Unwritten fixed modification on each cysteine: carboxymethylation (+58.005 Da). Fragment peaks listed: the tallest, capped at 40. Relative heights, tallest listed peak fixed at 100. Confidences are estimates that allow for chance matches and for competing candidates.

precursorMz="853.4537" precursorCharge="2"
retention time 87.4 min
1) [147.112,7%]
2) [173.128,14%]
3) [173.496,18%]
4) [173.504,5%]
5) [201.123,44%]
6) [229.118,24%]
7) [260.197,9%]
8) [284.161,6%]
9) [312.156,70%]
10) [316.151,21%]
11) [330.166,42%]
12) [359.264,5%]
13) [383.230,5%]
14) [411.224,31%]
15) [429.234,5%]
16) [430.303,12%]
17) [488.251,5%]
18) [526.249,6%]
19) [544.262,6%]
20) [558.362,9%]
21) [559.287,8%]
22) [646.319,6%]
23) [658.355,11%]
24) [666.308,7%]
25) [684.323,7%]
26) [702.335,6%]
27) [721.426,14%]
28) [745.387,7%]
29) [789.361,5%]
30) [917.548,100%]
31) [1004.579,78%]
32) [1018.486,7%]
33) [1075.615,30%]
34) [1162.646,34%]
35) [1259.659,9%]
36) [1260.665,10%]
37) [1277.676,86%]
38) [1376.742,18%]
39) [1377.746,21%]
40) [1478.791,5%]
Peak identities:
m/z 147.11: y1 +K
m/z 260.20: y2 +I
m/z 359.26: y3 +V
m/z 430.30: y4 +A
m/z 558.36: y5 +Q
m/z 721.43: y6 +Y
m/z 917.55: y8 +PV
m/z 1004.58: y9 +S
m/z 1075.62: y10 +A
m/z 1162.65: y11 +S
m/z 1277.68: y12 +D
m/z 1376.74: y13 +V
m/z 229.12: b2 +DL
m/z 330.17: b3 +T
m/z 429.23: b4 +V
m/z 544.26: b5 +D
m/z 702.34: b7 +SA
m/z 789.36: b8 +S
m/z 1259.66: y12-18
m/z 312.16: b3-18
m/z 411.22: b4-18
m/z 526.25: b5-18
m/z 684.32: b7-18
m/z 201.12: a2
m/z 284.16: int. SPV
m/z 316.15: int. TVD
m/z 488.25: int. PVYQ
m/z 559.29: int. PVYQA
m/z 658.36: int. PVYQAV
m/z 1260.67: y12-18 13C
m/z 1377.75: y13 13C
Leading candidate: DLTVDSASPVYQAVIK (prob. 99%)
Modified residues: none
Formula: C76H124N18O26
Theoretical neutral mass: 1704.8934 Da
Error: -0.3 ppm
Intensity explained: 91%
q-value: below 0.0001
Neutral mass: 1704.893 Da

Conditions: Organism(s): Sus scrofa. Experimental condition: material: vocal fold; treatment: native (not decellularized). The proteins were cleaved with trypsin. Acquisition instrument: Orbitrap Fusion.